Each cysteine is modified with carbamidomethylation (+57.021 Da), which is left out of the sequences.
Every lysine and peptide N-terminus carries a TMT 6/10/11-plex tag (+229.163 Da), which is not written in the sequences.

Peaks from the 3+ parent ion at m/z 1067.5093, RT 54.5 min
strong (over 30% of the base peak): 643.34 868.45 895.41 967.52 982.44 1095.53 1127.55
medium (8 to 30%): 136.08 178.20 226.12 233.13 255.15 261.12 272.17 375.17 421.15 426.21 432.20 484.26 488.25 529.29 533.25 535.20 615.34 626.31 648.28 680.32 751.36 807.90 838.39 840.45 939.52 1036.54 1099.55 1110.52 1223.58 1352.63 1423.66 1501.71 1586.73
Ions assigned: 272.17 y2 +PR, 432.20 y3 +C, 533.25 y4 +T, 680.32 y5 +F, 751.36 y6 +A, 838.39 y7 +S, 895.41 y8 +G, 982.44 y9 +S, 1095.53 y10 +L, 1223.58 y11 +Q, 1352.63 y12 +E, 1423.66 y13 +A, 1586.73 y14 +Y, 529.29 b3 +GQN, 643.34 b4 +N, 868.45 b6 +PQ, 967.52 b7 +V, 1127.55 b8 +C, 1501.71 b11 +PYN, 255.15 y2-17, 626.31 b4-17, 1110.52 b8-17, 615.34 a4, 840.45 a6, 939.52 a7, 1099.55 a8, 226.12 internal PQ, 233.13 internal PY-28, 261.12 internal PY, 375.17 internal PYN, 421.15 internal CPY, 488.25 internal PYNL, 535.20 internal CPYN, 136.08 Imm-Y
Hits:
1) GQNNPQVCPYNLYAEQLSGSAFTCPR - confident
Calculated monoisotopic mass: 3199.5018 Da; Precursor mass error: +1.3 ppm; Matched intensity: 93%; Cleavages seen: 19 of 25; From protein: Homogentisate 1,2-dioxygenase (Hgd, O09173); Residues: 28-53

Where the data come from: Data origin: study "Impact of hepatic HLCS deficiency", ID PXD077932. Biological source: Mus musculus. The proteins had been digested by trypsin. Which instrument and fragmentation? Orbitrap Fusion Lumos and HCD.